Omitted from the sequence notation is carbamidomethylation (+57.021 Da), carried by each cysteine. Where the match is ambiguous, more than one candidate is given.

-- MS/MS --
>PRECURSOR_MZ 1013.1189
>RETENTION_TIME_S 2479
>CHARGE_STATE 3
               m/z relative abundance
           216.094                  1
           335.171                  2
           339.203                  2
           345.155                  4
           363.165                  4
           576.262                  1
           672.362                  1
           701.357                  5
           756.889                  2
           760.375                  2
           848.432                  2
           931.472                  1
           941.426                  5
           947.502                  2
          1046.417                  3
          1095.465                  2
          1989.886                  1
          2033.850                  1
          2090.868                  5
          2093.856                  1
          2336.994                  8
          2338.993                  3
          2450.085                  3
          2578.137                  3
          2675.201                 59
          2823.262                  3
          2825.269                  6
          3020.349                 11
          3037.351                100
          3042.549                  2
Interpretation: NTFPQIFVGEQHIGGCDDMMALEDQGK (probable)
Modified residues: only the fixed ones | Calculated monoisotopic mass: 3036.3416 Da | Precursor mass error: -2.2 ppm | Cleavages seen: 10 of 26 | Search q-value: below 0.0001 | Taxon: Caulobacter vibrioides | Measured neutral mass: 3036.335 Da | Residues the ladder does not order: N1-T2, E10-M20, A21-L22, E23-K27
Peaks accounted for:
y5 576.26
y7 760.38
y18 2033.85
y19 2090.87
y20 2+ 1095.47
y21 2336.99
y22 2450.09
y23 2578.14
y24 2675.20
y25 3+ 941.43
b2 216.09
b3 363.17
b6 701.36
b7 848.43
b8 947.50
b3-H2O 345.16
a3 335.17
parent 3037.35
int(PQI) 339.20

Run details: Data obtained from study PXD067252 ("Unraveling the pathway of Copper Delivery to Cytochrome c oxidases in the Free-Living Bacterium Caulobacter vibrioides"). The sample originates from Caulobacter vibrioides NA1000. Sample conditions: strain: NA1000; material: whole cells. The sample was digested using trypsin. For these measurements the instrument was timsTOF Pro.